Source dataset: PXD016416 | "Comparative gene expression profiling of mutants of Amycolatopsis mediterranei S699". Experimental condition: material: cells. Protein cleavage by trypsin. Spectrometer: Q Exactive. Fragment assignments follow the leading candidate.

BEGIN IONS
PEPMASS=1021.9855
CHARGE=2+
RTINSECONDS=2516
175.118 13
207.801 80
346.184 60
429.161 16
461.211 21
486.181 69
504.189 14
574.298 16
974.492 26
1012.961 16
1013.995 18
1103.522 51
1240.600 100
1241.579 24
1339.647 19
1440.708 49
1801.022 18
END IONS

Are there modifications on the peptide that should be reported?
Yes, it has acetylation on the N-terminus.

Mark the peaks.
mz,ion
175.118,y1 +R
346.184,y3 +NG
461.211,y4 +D
574.298,y5 +I
974.492,y9
1103.522,y10 +E
1240.600,y11 +H
1339.647,y12 +V
1440.708,y13 +T
504.189,b5
429.161,b4-H2O
486.181,b5-H2O
1012.961,prec-H2O(2+)

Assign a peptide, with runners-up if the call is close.
[Acetyl]-TDSTGVTVHETEAVIDNGR (prob. 99%)

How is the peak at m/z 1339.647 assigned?
Peak m/z 1339.647 -> y12: the last 12 residues (VHETEAVIDNGR), charge 1+.

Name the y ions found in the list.
y1, y3, y4, y5, y9, y10, y11, y12 and y13.

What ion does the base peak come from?
For m/z 1240.600, the assignment is y11: the last 11 residues (HETEAVIDNGR), charge 1+.